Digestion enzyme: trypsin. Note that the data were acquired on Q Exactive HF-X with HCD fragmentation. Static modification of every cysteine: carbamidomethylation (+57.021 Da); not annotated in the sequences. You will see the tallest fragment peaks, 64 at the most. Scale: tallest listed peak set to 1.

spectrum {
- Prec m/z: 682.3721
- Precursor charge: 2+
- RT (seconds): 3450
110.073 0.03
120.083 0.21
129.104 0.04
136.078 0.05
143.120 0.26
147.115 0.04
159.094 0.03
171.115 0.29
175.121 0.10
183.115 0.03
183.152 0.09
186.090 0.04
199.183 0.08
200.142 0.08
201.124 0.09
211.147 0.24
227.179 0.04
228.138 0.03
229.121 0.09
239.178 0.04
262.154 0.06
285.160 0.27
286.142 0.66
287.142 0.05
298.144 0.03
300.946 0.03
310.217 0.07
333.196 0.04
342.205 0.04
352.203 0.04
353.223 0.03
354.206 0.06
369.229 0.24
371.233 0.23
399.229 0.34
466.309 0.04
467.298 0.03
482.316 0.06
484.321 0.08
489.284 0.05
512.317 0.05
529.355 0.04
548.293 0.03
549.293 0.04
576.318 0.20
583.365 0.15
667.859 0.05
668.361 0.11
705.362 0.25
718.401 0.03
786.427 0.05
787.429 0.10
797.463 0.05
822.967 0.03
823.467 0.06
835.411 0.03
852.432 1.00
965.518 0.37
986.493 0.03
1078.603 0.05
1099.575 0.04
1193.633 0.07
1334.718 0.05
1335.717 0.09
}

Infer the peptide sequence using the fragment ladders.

Precursor (2+) at m/z 682.3721: neutral mass 1362.730 Da.

The y series is read from the C-terminus and starts from water plus a proton (19.018):
y1 175.121: +156.103 = R
y2 262.154: +87.033 = S
y4 489.284: +227.130 = a gap that could be A + R, or L/I + N, or Q + V
y5 576.318: +87.034 = S
y6 705.362: +129.044 = E
y7 852.432: +147.070 = F
y8 965.518: +113.086 = L/I
y9 1078.603: +113.085 = L/I
y10 1193.633: +115.030 = D
Remainder from the last y ion to MH+: 170.10 = a gap that could be A + V, or G + L/I

b series (read from the N-terminus; start 1.007, a proton):
b2 171.115: +170.108 = a gap that could be A + V, or G + L/I
b3 286.142: +115.027 = D
b4 399.229: +113.087 = L/I
b5 512.317: +113.088 = L/I

So far the sequence reads <170.108>DLLFES<227.130>SR, with masses in place of the unread parts. L is written for L/I.

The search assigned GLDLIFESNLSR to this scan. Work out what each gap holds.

The gap of 170.108 is GL, calculated 170.106.
The gap of 227.130 is NL, calculated 227.127.
Its calculated mass is 1362.714 Da, and the precursor gives 1362.730.

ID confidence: 0.99
Annotated peaks:
y1	175.121
y2	262.154
y4	489.284
y5	576.318
y6	705.362
y7	852.432
y8	965.518
y9	1078.603
y10	1193.633
b2	171.115
b3	286.142
b4	399.229
b5	512.317
y7-17	835.411
a2	143.120
a4	371.233
a5	484.321
internal LS-18	183.115
internal LI-28	199.183
internal NL-28	200.142
internal LS	201.124
internal LI	227.179
internal NL	228.138
internal LD	229.121
internal LDL	342.205
imm(F)	120.083
Apparently also in the isolation window: LGFGVTHSEGLFDVTIPPR (3+, m/z 681.37): y3 369.229, y4 482.316, y5 583.365, y7 797.463